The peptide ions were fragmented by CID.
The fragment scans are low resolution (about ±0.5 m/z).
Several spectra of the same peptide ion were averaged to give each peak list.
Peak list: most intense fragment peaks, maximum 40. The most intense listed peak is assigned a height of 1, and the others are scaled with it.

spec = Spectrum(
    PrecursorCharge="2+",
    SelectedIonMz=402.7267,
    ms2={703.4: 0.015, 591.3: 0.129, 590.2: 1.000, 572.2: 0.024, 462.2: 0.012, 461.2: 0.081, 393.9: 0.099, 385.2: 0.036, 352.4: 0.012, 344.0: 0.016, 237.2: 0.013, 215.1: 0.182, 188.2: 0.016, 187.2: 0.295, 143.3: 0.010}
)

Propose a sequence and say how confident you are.
TLESAGVK (0.99)

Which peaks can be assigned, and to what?
y5 at 461.2 | y6 at 590.2 | b2 at 215.1 | y6-H2O at 572.2 | a2 at 187.2 | prec-H2O(2+) at 393.9 | y5 M+1 at 462.2 | y6 M+1 at 591.3

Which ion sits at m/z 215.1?
The m/z 215.1 peak is b2, meaning the first 2 residues (TL), charge 1+.

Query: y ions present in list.
y5 and y6.

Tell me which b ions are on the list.
b2.

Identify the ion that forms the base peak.
m/z 590.2 is labelled y6, which refers to the last 6 residues (ESAGVK), charge 1+.